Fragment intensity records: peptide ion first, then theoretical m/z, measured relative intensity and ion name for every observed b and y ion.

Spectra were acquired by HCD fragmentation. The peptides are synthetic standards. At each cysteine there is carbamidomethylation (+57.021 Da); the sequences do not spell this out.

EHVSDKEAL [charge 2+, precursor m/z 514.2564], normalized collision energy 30
132.102,21 [y1]
203.139,26 [y2]
267.109,100 [b2]
332.182,2 [y3]
348.669,2 [b6²⁺]
366.177,41 [b3]
413.190,11 [b7²⁺]
448.709,33 [b8²⁺]
449.735,46 [y8²⁺]
453.209,3 [b4]
460.277,9 [y4]
568.236,9 [b5]
575.304,9 [y5]
662.336,54 [y6]
696.331,6 [b6]
761.404,53 [y7]
825.374,6 [b7]
896.411,6 [b8]
898.463,1 [y8]

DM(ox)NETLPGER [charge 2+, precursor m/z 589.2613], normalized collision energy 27
175.119,4 [y1]
263.070,27 [b2]
304.162,1 [y2]
361.183,5 [y3]
377.113,8 [b3]
401.209,2 [y7²⁺]
458.230,100 [y8²⁺]
458.236,100 [y4]
506.155,12 [b4]
531.748,3 [y9²⁺]
571.320,26 [y5]
607.203,7 [b5]
672.367,40 [y6]
720.287,5 [b6]
801.410,14 [y7]
915.453,36 [y8]

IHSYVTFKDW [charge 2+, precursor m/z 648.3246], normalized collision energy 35
205.097,11 [y1]
251.150,100 [b2]
320.124,18 [y2]
338.182,21 [b3]
398.205,1 [y6²⁺]
448.219,26 [y3]
501.246,5 [b4]
546.280,1 [b9²⁺]
591.783,4 [y9²⁺]
595.287,8 [y4]
600.314,5 [b5]
696.335,6 [y5]
701.362,2 [b6]
795.404,3 [y6]
848.430,1 [b7]
958.467,2 [y7]
1045.499,3 [y8]
1182.558,1 [y9]

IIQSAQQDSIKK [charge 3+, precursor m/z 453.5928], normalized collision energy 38
147.113,59 [y1]
227.175,27 [b2]
238.166,3 [y4²⁺]
275.208,100 [y2]
355.234,11 [b3]
388.292,17 [y3]
423.738,3 [y7²⁺]
459.256,4 [y8²⁺]
475.324,61 [y4]
502.772,5 [y9²⁺]
513.303,2 [b5]
590.351,51 [y5]
718.409,39 [y6]
846.468,19 [y7]
917.505,27 [y8]
1004.537,50 [y9]
1132.596,3 [y10]

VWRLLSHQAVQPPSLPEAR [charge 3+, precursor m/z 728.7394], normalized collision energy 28
175.119,7 [y1]
246.156,10 [y2]
385.214,5 [y7²⁺]
433.740,45 [y8²⁺]
446.761,3 [b7²⁺]
472.251,8 [y4]
510.791,34 [b8²⁺]
546.309,70 [b9²⁺]
547.304,10 [y10²⁺]
595.843,44 [b10²⁺]
659.873,94 [b11²⁺]
708.399,8 [b12²⁺]
755.456,2 [b6]
769.420,23 [y7]
866.473,100 [y8]
892.515,11 [b7]
994.532,23 [y9]
1093.600,13 [y10]
1164.637,6 [y11]
1190.679,8 [b10]
1318.738,17 [b11]

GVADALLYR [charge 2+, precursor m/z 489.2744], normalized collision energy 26
157.097,36 [b2]
175.119,3 [y1]
228.134,10 [b3]
282.679,1 [y4²⁺]
318.197,1 [y5²⁺]
338.182,13 [y2]
343.161,5 [b4]
375.711,1 [y6²⁺]
411.229,3 [y7²⁺]
414.198,4 [b5]
451.266,25 [y3]
460.764,1 [y8²⁺]
527.282,3 [b6]
564.350,24 [y4]
635.388,29 [y5]
640.366,1 [b7]
750.414,42 [y6]
803.430,3 [b8]
821.452,100 [y7]

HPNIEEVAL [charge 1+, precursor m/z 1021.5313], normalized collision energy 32
203.139,2 [y2]
235.119,100 [b2]
349.162,14 [b3]
462.246,13 [b4]
591.289,14 [b5]
720.331,29 [b6]
819.400,31 [b7]
884.472,13 [y8]
890.437,30 [b8]

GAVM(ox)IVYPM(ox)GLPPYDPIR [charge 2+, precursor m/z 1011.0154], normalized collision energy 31
175.119,14 [y1]
228.134,23 [b3]
375.170,39 [b4]
385.256,100 [y3]
488.254,26 [b5]
587.322,24 [b6]
636.326,8 [y11²⁺]
750.385,10 [b7]
760.399,11 [y6]
857.452,81 [y7]
1027.557,8 [y9]
1164.579,5 [b11]
1271.645,52 [y11]
1434.709,20 [y12]
1533.777,8 [y13]

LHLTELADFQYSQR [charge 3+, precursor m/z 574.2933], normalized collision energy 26
175.119,11 [y1]
251.150,10 [b2]
389.727,14 [b7²⁺]
390.210,37 [y3]
414.704,11 [y6²⁺]
553.273,100 [y4]
594.325,23 [b5]
681.331,36 [y5]
707.409,36 [b6]
778.446,13 [b7]
893.473,50 [b8]
943.427,11 [y7]
1040.541,13 [b9]
1168.600,12 [b10]

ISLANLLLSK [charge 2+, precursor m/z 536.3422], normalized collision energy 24
147.113,7 [y1]
201.123,68 [b2]
234.145,19 [y2]
314.207,6 [b3]
347.229,17 [y3]
385.245,8 [b4]
436.284,29 [y8²⁺]
460.313,12 [y4]
479.800,8 [y9²⁺]
499.287,4 [b5]
573.397,9 [y5]
612.372,4 [b6]
687.440,36 [y6]
725.456,6 [b7]
758.477,76 [y7]
871.561,93 [y8]
958.593,100 [y9]

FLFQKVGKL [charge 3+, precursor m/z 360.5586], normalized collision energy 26
132.102,10 [y1]
208.647,2 [y4²⁺]
260.197,7 [y2]
261.160,29 [b2]
272.694,2 [y5²⁺]
317.218,21 [y3]
336.724,6 [y6²⁺]
408.228,1 [b3]
410.258,100 [y7²⁺]
416.287,23 [y4]
466.800,44 [y8²⁺]
544.382,54 [y5]
672.440,35 [y6]
819.509,23 [y7]

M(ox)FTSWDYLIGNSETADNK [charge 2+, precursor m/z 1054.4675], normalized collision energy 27
261.156,7 [y2]
295.111,38 [b2]
376.183,10 [y3]
396.159,18 [b3]
447.220,6 [y4]
548.267,7 [y5]
764.342,6 [y7]
878.385,7 [y8]
935.406,100 [y9]
1048.491,53 [y10]
1060.444,11 [b8]
1161.575,32 [y11]
1173.529,7 [b9]
1324.638,25 [y12]
1439.665,30 [y13]
1625.744,9 [y14]
1712.776,8 [y15]
1813.824,7 [y16]

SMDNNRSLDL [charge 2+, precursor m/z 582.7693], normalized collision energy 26
132.102,14 [y1]
219.080,22 [b2]
247.129,40 [y2]
334.107,10 [b3]
360.213,1 [y3]
403.167,3 [b7²⁺]
448.150,2 [b4]
459.709,2 [b8²⁺]
517.222,22 [b9²⁺]
539.253,4 [y9²⁺]
562.193,1 [b5]
603.346,5 [y5]
717.389,7 [y6]
805.326,11 [b7]
831.432,20 [y7]
918.410,45 [b8]
946.459,100 [y8]
1033.437,26 [b9]
1077.499,2 [y9]